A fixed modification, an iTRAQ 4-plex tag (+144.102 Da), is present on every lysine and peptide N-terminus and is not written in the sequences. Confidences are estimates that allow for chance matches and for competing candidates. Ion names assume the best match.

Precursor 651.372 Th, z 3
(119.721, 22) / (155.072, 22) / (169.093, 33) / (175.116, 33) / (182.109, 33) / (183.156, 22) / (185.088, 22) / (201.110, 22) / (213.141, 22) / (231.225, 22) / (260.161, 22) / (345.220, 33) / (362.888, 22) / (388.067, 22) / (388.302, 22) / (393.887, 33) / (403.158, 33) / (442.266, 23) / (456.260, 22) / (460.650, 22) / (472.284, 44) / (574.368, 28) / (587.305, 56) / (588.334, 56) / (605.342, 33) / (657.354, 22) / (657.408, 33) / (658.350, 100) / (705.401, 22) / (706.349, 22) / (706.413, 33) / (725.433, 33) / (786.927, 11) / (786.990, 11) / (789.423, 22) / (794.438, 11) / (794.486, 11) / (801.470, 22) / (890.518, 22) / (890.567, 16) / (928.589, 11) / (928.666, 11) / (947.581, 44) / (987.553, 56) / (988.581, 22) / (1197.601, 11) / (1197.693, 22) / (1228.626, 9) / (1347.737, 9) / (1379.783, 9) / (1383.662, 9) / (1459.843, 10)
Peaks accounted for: 175.116 = y_1 +R, 706.413 = y_6, 890.518 = y_8 +AL, 987.553 = y_9 +P, 1197.693 = y_11 +PL, 472.284 = b_3 +DIV, 587.305 = b_4 +D, 658.350 = b_5 +A, 801.470 = y_7-H2O, 1347.737 = y_13-H2O, 345.220 = a_2
Putative peptide: DIVDAPPLPALSFSPLR
Probability correct: 0.99
Competing matches: nothing close
Molecular formula: C88[13C]3H146N21[15N]O25 | Bonds covered: 8 of 16 | Neutral mass: 1951.094 Da

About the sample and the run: The sample originates from Corchorus olitorius. Sample details: run type: fraction series; material: seedling extracellular matrix; extract: CaCl2-extracted cell wall proteins; itraq mix: uninfected control (114), Macrophomina phaseolina infected 24 h (115), 48 h (116), 96 h (117); fraction: SCX fraction 7. Protease: trypsin. Mass spectrometer: TripleTOF 6600.